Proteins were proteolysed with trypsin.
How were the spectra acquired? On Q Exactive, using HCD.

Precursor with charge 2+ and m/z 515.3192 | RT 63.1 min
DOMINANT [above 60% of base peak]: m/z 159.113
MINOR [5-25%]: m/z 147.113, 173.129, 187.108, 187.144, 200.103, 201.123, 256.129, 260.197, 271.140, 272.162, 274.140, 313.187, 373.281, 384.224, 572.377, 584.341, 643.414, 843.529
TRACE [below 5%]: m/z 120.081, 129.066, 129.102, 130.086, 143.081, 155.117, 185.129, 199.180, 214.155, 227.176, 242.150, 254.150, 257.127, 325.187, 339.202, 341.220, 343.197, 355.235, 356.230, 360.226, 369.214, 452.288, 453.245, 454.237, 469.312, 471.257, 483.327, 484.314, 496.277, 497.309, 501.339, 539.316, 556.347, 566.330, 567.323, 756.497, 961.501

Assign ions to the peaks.
129.10,y1-H2O
130.09,y1-NH3
143.08,AA internal
147.11,y1
159.11,a2
173.13,SL-CO internal
185.13,LA internal
187.11,b2
199.18,LI-CO internal
200.10,AQ internal
201.12,SL internal
214.16,QL-CO internal
227.18,LI internal
242.15,QL internal
254.15,SLA-H2O internal
256.13,b3-H2O
260.20,y2
271.14,AAQ internal
272.16,SLA internal
274.14,b3
313.19,AQL internal
343.20,SLAA internal
355.24,QLI internal
369.21,b4-H2O
373.28,y3
384.22,LAAQ internal
483.33,y4-H2O
484.31,y4-NH3
501.34,y4
572.38,y5
643.41,y6
756.50,y7
843.53,y8

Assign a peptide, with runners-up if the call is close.
SVSLAAQLIK
Posterior probability: 99%
Next best: n/a

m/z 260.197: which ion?
Identity of m/z 260.197: y2 - the last 2 residues (IK), charge 1+.